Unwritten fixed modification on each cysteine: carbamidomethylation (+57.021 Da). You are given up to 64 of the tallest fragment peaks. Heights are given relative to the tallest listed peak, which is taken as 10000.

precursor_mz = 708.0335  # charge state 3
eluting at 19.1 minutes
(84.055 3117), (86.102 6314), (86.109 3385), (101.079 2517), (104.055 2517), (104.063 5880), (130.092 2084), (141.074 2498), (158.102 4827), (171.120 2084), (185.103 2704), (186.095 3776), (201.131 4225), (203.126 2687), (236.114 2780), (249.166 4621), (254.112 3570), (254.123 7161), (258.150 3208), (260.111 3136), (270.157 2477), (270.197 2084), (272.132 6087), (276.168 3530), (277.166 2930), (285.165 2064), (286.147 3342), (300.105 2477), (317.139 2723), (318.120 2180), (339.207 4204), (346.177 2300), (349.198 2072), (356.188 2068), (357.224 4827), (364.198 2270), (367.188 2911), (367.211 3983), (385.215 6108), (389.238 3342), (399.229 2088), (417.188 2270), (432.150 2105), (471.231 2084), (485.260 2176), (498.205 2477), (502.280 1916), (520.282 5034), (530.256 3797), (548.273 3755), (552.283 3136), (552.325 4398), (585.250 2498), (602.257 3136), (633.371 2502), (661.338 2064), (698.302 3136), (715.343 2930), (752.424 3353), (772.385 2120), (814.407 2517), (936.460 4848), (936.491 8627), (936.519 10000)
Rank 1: unknown
Measured neutral mass: 2121.079 Da

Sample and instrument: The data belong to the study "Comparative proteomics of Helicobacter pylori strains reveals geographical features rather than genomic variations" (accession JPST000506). Recorded for this sample: organism: Helicobacter pylori. The digest was prepared with trypsin.